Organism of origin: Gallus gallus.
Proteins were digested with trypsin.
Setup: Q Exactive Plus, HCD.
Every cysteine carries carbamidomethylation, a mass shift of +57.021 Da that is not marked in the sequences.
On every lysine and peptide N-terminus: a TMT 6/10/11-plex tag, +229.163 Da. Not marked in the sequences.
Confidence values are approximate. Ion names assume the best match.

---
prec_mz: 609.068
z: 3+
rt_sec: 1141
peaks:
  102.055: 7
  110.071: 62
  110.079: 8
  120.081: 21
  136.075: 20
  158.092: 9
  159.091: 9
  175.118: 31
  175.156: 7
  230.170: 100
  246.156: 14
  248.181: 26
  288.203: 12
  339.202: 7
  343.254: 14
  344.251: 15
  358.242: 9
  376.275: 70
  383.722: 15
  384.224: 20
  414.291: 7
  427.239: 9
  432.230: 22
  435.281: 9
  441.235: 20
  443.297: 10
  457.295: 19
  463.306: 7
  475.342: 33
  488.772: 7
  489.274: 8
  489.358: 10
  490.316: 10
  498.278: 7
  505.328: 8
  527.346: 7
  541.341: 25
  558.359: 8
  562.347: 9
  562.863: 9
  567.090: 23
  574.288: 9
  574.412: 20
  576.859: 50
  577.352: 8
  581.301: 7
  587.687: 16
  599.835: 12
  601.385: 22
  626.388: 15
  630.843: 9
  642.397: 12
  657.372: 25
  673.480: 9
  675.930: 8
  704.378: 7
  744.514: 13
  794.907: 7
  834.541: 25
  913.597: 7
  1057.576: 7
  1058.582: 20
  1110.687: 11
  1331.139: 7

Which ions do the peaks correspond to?
m/z 376.275: y1
m/z 475.342: y2
m/z 574.412: y3
m/z 673.480: y4
m/z 744.514: y5
m/z 358.242: b2++
m/z 913.597: b4
m/z 457.295: b4++
m/z 541.341: b6++
m/z 576.859: b7++
m/z 626.388: b8++
m/z 675.930: b9++
m/z 339.202: int. PAAV
m/z 230.170: cleaved tag

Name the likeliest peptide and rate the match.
{"QKPTPAAVVVK": "99%"}

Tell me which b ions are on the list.
b2, b4, b6, b7, b8 and b9.

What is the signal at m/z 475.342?
The m/z 475.342 peak is y2, meaning the last 2 residues (VK), charge 1+.